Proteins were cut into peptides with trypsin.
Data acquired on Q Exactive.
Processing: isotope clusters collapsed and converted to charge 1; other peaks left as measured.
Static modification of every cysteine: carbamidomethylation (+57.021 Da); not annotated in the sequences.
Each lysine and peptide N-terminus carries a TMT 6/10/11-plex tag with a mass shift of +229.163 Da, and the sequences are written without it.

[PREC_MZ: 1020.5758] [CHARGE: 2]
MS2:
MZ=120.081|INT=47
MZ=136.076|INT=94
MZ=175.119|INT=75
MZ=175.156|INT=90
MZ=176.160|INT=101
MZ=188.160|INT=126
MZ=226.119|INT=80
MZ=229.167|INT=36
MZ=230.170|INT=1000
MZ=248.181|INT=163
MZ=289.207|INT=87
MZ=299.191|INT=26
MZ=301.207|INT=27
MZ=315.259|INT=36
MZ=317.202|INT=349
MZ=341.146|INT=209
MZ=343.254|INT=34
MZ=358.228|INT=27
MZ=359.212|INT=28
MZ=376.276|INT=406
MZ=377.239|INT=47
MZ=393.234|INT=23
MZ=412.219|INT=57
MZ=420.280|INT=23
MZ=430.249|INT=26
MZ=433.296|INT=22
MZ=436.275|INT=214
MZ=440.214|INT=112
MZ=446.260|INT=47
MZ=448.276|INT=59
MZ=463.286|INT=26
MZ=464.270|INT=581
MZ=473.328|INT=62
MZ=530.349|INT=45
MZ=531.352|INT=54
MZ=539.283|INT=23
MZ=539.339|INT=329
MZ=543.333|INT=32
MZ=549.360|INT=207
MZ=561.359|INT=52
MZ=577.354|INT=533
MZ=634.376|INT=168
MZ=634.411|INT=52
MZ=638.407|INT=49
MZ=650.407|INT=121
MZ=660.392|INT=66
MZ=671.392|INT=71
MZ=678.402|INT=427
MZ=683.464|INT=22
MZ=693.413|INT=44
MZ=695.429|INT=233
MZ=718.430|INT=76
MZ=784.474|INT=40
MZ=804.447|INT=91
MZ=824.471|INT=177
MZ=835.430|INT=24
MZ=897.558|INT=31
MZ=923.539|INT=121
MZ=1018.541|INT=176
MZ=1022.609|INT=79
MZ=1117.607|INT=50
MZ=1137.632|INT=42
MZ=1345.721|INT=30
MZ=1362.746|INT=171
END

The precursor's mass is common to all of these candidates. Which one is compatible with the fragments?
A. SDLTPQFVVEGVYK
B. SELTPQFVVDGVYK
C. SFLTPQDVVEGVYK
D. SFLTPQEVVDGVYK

C fits best.

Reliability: confident, 99%
Fragment annotation:
m/z 120.081: imm(F)
m/z 136.076: imm(Y)
m/z 226.119: PQ internal
m/z 230.170: whole tag
m/z 289.207: a1
m/z 317.202: b1
m/z 341.146: PQD internal
m/z 376.276: y1
m/z 436.275: a2
m/z 440.214: PQDV internal
m/z 446.260: b2-H2O
m/z 464.270: b2
m/z 539.283: PQDVV internal
m/z 539.339: y2
m/z 549.360: a3
m/z 577.354: b3
m/z 638.407: y3
m/z 650.407: a4
m/z 660.392: b4-H2O
m/z 678.402: b4
m/z 695.429: y4
m/z 824.471: y5
m/z 923.539: y6
m/z 1018.541: b7
m/z 1022.609: y7
m/z 1117.607: b8
m/z 1137.632: y8
m/z 1345.721: b10
m/z 1362.746: y10